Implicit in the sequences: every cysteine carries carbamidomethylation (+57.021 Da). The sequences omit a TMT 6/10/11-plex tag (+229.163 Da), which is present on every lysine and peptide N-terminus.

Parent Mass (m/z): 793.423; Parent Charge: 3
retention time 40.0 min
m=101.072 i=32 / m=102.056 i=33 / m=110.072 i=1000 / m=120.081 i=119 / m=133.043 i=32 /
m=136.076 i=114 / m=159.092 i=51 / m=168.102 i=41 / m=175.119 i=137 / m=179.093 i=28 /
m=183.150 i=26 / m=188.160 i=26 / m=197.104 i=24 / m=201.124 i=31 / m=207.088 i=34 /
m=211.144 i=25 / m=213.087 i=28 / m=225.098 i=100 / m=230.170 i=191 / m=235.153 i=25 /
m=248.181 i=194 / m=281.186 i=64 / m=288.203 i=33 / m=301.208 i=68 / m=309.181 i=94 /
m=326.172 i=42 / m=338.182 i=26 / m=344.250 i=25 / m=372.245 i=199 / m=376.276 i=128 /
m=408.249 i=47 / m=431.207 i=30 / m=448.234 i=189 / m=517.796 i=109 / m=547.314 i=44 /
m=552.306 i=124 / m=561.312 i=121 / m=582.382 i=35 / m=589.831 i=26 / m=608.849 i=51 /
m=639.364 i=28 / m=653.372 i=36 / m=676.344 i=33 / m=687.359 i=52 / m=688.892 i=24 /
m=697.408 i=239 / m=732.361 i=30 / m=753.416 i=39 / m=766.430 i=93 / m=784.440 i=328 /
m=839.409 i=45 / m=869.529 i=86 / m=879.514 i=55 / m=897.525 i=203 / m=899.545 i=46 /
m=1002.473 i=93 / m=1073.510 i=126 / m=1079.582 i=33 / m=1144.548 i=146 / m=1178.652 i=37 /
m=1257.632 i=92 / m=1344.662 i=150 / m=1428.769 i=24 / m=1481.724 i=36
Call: AAPLDSIHSLAAYYIDCIR
Certainty: almost certain, 99%
PTMs: only the fixed ones
Chemical formula: C104[13C]4H169N26[15N]O31S
Calculated monoisotopic mass: 2377.2303 Da
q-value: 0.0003
Protein: Fatty acid synthase (FASN, P49327)
Taxon: Homo sapiens
Measured neutral mass: 2377.247 Da
Residues the ladder does not order: P3-L4, I15-D16
Ion assignments: 110.072 [H immonium], 133.043 [C(cam) immonium], 136.076 [Y immonium], 175.119 [y_1], 183.150 [internal PL-CO], 197.104 [internal HS-CO], 201.124 [internal SI], 207.088 [internal HS-H2O], 211.144 [internal PL], 225.098 [internal HS], 230.170 [intact tag], 288.203 [y_2], 301.208 [b_1], 326.172 [internal PLD], 338.182 [internal SIH], 344.250 [a_2], 372.245 [b_2], 431.207 [y_3-NH3], 448.234 [y_3], 517.796 [b_8^2], 552.306 [b_9-H2O^2], 561.312 [b_9^2], 582.382 [b_4], 608.849 [b_10-H2O^2], 653.372 [b_11^2], 676.344 [y_5], 688.892 [b_12^2], 697.408 [b_5], 732.361 [y_12-H2O^2], 766.430 [b_6-H2O], 784.440 [b_6], 839.409 [y_6], 869.529 [a_7], 879.514 [b_7-H2O], 897.525 [b_7], 1002.473 [y_7], 1073.510 [y_8], 1144.548 [y_9], 1257.632 [y_10], 1344.662 [y_11], 1481.724 [y_12]

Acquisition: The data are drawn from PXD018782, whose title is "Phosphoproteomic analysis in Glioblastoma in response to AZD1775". The sample was obtained from Homo sapiens. Digestion: trypsin. Precursor fragmentation: HCD.